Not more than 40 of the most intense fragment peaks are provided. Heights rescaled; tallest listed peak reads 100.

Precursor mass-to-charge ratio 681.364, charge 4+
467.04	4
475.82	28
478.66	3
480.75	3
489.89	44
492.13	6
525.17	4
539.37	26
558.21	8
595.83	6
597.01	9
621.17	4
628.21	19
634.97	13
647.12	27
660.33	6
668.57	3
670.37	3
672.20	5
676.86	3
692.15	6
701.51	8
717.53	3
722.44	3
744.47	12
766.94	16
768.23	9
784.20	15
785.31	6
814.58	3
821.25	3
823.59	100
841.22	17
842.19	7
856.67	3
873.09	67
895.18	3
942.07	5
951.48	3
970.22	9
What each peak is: y4 (492.13) | y5 (621.17) | y6 (692.15) | y7 (821.25) | y13++ (766.94) | y14++ (823.59) | y15++ (873.09) | y17++ (970.22) | y17+++ (647.12) | b4 (558.21) | b6 (784.20) | b7 (841.22) | b8++ (489.89) | b9++ (539.37) | b16++ (951.48) | b19+++ (744.47) | b20+++ (768.23) | b15+++ or y10++ (597.01) | b6 iso1 (785.31) | b7 iso1 (842.19)
Top hit: [TMT6plex]-GITGPEGHVLSRPEELEAEAVFR (prob. 99%)
Formula: C117[13C]4H193N32[15N]O38
Intensity explained: 75%
Cleavages seen: 11 of 22
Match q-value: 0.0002
Source protein: Dihydropyrimidinase-related protein 3 (Dpysl3, Q62188)
Precursor neutral mass: 2721.427 Da
Order not fixed by the main ion series: G1-G4, P5-E6, S11-L16, V21-R23

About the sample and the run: Biological source: Mus musculus. Enzyme: trypsin. Fragmented using CID. MS2 resolution: low (0.5 m/z tolerance).